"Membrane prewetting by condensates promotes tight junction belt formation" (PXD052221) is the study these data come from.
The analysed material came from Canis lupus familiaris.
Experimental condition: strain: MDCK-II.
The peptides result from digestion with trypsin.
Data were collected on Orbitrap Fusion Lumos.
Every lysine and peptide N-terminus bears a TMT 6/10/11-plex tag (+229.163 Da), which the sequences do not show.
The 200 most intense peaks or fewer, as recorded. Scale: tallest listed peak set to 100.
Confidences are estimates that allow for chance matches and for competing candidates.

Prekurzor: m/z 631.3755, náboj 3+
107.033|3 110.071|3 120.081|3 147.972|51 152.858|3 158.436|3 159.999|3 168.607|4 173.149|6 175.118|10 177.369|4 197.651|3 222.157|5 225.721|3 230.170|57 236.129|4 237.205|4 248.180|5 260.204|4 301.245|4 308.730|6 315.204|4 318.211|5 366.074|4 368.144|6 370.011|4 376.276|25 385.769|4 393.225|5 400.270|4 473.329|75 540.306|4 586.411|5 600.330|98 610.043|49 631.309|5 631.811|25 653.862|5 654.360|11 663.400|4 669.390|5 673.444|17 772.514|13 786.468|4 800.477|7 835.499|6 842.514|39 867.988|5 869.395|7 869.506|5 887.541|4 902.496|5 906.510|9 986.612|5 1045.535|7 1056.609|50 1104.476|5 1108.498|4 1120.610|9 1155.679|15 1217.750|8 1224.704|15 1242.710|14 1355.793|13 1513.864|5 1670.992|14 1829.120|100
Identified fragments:
230.17,whole tag
376.28,y1+
473.33,y2+
586.41,y3+
610.04,parent-CH4SO+++
653.86,b8++
673.44,y4+
772.51,y5+
842.51,b4-CH4SO+
887.54,y6+
906.51,b4+
986.61,y7+
1056.61,b6-CH4SO+
1120.61,b6+
1155.68,b7-CH4SO+
1242.71,b8-CH4SO+
1355.79,b9-CH4SO+
Call: M[+15.9949]KGDVDVSLPK
Estimated probability: 99%
Mass error: -0.6 ppm
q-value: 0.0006
From protein: AHNAK nucleoprotein (AHNAK, A0A8C0MJ24)
Position in protein: 4521-4531
Residues the ladder does not order: M1-D4